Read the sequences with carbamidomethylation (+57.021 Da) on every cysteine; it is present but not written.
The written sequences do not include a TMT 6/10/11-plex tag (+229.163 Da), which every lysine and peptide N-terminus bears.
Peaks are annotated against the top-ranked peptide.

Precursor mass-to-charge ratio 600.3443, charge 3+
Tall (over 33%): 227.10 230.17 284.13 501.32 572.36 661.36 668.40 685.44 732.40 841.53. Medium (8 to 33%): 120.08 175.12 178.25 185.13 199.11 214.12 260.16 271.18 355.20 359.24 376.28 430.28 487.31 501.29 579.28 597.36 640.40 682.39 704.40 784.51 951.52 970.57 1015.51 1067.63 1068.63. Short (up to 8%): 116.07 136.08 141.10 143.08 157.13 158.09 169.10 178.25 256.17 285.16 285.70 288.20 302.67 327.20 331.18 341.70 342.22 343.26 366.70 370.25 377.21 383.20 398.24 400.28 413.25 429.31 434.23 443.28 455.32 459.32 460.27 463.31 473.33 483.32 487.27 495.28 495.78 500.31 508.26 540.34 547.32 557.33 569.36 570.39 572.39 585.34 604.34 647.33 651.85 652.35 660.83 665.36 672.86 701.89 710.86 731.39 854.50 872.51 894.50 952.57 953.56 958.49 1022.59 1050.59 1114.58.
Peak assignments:
mz,ion
141.10,int(AP-CO)
143.08,int(AA)
157.13,int(LA-CO)
158.09,y1-NH3
169.10,int(AP)
175.12,y1
185.13,int(LA)
199.11,int(PE-CO)
214.12,int(AAA)
227.10,int(PE)
230.17,intact tag
256.17,int(LAA)
271.18,y2-NH3
284.13,int(PEG)
285.16,int(GIGG)
288.20,y2
327.20,int(LAAA)
342.22,y3-NH3
359.24,y3
377.21,b1
383.20,int(PEGV)
413.25,y4-NH3
430.28,y4
434.23,b2
483.32,b3-CH4SO
501.32,y5
540.34,b4-CH4SO
547.32,b3
572.36,y6
597.36,b5-CH4SO
604.34,b4
661.36,b5
668.40,b6-CH4SO
685.44,y7
704.40,a6
732.40,b6
784.51,y8
841.53,y9
894.50,b8-CH4SO
951.52,b9-CH4SO
958.49,b8
970.57,y10
1015.51,b9
1050.59,b10-CH4SO
1067.63,y11
1068.63,y11+i
1114.58,b10
Match: M[Oxidation]GIGGAPEGVLAAAALR (99%)
Modifications: oxidation on M1; Formula: C75[13C]4H136N21[15N]O23S; Explained intensity: 74%; Backbone bonds with an ion: 16 of 16; Source protein: Fructose-1,6-bisphosphatase (Dhaf_4837, B8FZ80); Residues: 212-228; Organism: Desulfitobacterium hafniense; Neutral mass: 1798.011 Da

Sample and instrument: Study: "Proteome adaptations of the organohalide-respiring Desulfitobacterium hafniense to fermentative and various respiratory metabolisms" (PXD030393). Derived from Desulfitobacterium hafniense DCB-2. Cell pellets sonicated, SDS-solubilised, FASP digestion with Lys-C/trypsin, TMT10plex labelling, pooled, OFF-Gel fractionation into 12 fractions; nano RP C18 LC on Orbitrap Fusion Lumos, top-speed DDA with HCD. Conditions of this sample: strain: DCB-2; material: cells; extract: OFF-Gel peptide fraction; fraction: 07. The proteins were cleaved with trypsin. Peptides were fragmented with HCD and the spectra were recorded on Orbitrap Fusion Lumos.